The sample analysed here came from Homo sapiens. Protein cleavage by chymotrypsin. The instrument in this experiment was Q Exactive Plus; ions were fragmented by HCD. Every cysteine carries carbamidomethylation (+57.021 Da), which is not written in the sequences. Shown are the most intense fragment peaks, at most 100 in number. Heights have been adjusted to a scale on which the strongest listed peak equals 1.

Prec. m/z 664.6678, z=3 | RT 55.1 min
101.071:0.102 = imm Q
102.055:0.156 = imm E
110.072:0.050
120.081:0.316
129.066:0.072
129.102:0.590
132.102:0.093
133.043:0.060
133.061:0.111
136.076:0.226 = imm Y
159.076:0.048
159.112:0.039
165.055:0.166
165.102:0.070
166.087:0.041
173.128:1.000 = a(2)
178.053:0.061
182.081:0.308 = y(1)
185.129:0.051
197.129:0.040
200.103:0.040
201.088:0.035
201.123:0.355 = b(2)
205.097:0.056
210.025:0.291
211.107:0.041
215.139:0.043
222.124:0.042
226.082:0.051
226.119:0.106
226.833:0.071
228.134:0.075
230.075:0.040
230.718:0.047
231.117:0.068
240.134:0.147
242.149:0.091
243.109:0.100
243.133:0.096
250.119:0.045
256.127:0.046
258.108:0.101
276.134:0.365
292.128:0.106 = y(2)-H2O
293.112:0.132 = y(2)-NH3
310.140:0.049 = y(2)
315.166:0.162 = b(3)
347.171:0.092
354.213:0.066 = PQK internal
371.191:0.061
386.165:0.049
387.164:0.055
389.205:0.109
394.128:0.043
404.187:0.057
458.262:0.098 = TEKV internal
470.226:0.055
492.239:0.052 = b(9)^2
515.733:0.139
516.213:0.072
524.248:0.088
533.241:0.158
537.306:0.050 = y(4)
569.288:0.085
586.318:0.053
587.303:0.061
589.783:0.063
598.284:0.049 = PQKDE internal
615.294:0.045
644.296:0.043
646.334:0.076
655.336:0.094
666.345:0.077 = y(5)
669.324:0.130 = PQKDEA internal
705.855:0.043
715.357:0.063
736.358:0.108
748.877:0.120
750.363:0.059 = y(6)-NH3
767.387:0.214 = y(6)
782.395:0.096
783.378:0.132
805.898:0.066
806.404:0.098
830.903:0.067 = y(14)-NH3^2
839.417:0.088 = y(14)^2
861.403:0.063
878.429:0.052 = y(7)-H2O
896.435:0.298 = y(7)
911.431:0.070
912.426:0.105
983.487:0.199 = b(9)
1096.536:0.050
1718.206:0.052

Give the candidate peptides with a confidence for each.
1) SINPQKDEALETEKVQY - secure

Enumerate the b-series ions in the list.
b2, b3 and b9.

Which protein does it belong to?
Beta-centractin (ACTR1B, P42025), residues 225 to 241.

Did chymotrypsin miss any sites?
Total missed: 1 (after L10).

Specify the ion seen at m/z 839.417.
The peak at m/z 839.417 comes from y(14)^2, that is, the last 14 residues (PQKDEALETEKVQY), charge 2+.